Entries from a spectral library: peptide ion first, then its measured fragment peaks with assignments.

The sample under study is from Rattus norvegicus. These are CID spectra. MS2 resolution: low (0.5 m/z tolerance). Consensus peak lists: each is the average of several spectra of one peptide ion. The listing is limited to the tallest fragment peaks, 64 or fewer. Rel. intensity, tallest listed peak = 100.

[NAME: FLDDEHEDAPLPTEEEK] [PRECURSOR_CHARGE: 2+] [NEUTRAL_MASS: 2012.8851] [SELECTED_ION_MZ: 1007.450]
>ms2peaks
732.2/100 = y6
942.3/68 = y8
1282.3/66 = b11
1072.2/43 = b9
733.2/33 = y6 isotope
1073.2/31 = b9 isotope
943.4/29 = y8 isotope
1283.5/29 = b11 isotope
1128.3/26 = y10
1014.3/23
886.1/22 = b7
1284.3/20
1001.3/19 = b8
1257.2/17 = y11
1015.3/13
1285.4/12
1609.3/12 = b14
878.2/11
757.2/11 = b6
887.3/11
1129.4/11 = y10 isotope
1394.5/10 = y12
1395.3/10 = y12 isotope
1002.3/9 = b8 isotope
586.0/9
944.4/8
819.8/8 = y14 2+
869.5/8
1867.3/8
714.0/7 = y6-H2O
925.1/7
1074.1/7
821.1/7
493.1/7
1054.9/7
983.2/7 = b8-H2O
734.1/7
1111.4/6 = y10-NH3
635.3/6 = y5
1054.1/6 = b9-H2O
845.3/6 = y7
738.9/6
1721.3/6
762.5/6
989.7/6
1169.5/6 = b10
1264.4/6 = b11-H2O
1738.6/6 = b15
1134.4/5
1253.9/5
868.2/5 = b7-H2O
920.4/5
1258.3/5 = y11 isotope
667.2/5
715.3/5
731.3/5
854.3/5
1265.4/5 = b11-H2O isotope
813.0/5
1396.3/4
729.0/4 = a6
1266.0/4
1240.3/4 = y11-NH3
457.0/4
Confidence: very strong

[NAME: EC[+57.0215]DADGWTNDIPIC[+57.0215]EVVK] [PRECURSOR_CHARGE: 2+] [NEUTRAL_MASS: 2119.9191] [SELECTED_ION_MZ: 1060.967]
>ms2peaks
844.5/100 = y7
1287.6/23 = y11
845.5/22 = y7 isotope
1277.4/21 = b11
1259.4/20 = b11-H2O
1260.4/12
1043.2/11
957.5/10 = y8
1186.5/10 = y10
816.2/10 = b7-H2O
1530.7/9 = y13
1288.6/9 = y11 isotope
1278.4/7 = b11 isotope
1242.4/6
1042.8/6
1146.3/6 = b10-H2O
834.2/6 = b7
1241.3/5
634.4/5 = y5
1531.7/5 = y13 isotope
917.3/5 = b8-H2O
1164.3/4 = b10
630.2/4 = b6-H2O
1187.6/4 = y10 isotope
958.6/3 = y8 isotope
1128.3/3
1473.6/3 = y12
1645.7/3 = y14
1147.3/3
387.1/2 = b3-H2O
698.4/2
1261.4/2
817.3/2 = b7-H2O isotope
1034.5/2
935.3/2 = b8
573.2/2 = b5-H2O
458.1/2 = b4-H2O
899.2/2
788.2/2
1044.2/2
1243.4/2
1487.5/2
1974.7/2
1129.3/2
770.3/2
599.3/2
1646.7/2 = y14 isotope
591.2/2
1224.4/2
798.3/2
1474.7/1 = y12 isotope
1033.8/1
1162.3/1
835.2/1 = b7 isotope
1031.3/1 = b9-H2O
916.5/1
1025.4/1
1975.7/1
1165.4/1 = b10 isotope
1015.8/1
1016.6/1
1030.1/1
918.3/1 = b8-H2O isotope
1038.6/1
Confidence: very strong

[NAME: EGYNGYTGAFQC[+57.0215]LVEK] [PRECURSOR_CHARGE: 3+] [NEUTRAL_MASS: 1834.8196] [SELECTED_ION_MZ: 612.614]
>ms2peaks
600.9/100
780.8/58 = b14 2+
595.0/52 = b11 2+
648.3/47 = y5
776.4/41 = y6
462.4/33 = y7 2+
357.1/33
594.1/29
913.3/29 = b9
731.5/28 = b13 2+
845.3/28
772.0/25
375.3/24 = y3
276.2/24 = y2
577.0/22 = y10 2+
836.5/21
603.5/21
685.6/20
355.1/20
895.3/20
402.1/19
923.4/18 = y7
603.0/18
585.9/18
530.7/17 = b10 2+
684.3/17 = b6
686.8/16
674.8/16 = b12 2+
521.6/15
356.1/14
600.0/14
777.4/12 = y6 isotope
693.4/12
722.4/12
401.1/12
388.8/11 = y6 2+
666.0/11
538.2/11
457.3/11 = b9 2+
526.4/11 = y9 2+
824.4/10
604.0/10
914.4/10 = b9 isotope
597.1/10
649.4/10 = y5 isotope
572.2/10
571.4/9
596.2/9
488.4/9 = y4
896.3/9
539.2/9
576.2/9
586.4/8
842.3/8 = b8
568.3/8
767.2/8 = b7-H2O
324.8/7 = y5 2+
460.1/7
577.9/7
258.2/7 = y2-H2O
602.0/7
553.6/7
772.5/7
763.4/7
Confidence: very strong

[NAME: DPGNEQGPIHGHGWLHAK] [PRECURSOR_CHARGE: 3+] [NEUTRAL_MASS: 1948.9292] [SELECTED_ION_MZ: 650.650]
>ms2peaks
612.6/100 = y17 3+
606.8/24
639.1/24
641.9/16
710.8/15
639.9/14
543.7/12
633.2/10
841.2/10 = y15 2+
580.2/9 = y16 3+
869.5/9 = y16 2+
641.1/9
784.1/8 = y14 2+
775.2/8
642.4/7
711.5/7
716.3/6
625.3/5
627.2/5
624.5/5
574.4/5
870.2/5
632.3/5
513.1/4 = b5
719.6/4 = y13 2+
634.5/4
521.8/3 = y9 2+
530.3/3
902.7/3
784.6/3
358.2/3
544.5/3
815.3/3
860.8/3
600.8/3
629.3/2
602.3/2
619.5/2
867.1/2
620.5/2
568.5/2
453.5/2
944.3/2
905.5/2
615.5/2
628.2/2
635.8/2
384.2/2
630.3/2
832.6/2
613.7/2
903.2/2
925.4/2
608.2/2
459.2/2
606.1/2
611.3/2
845.2/2
569.4/2
585.4/2
701.7/2
809.5/2
512.3/1
496.3/1
Confidence: very strong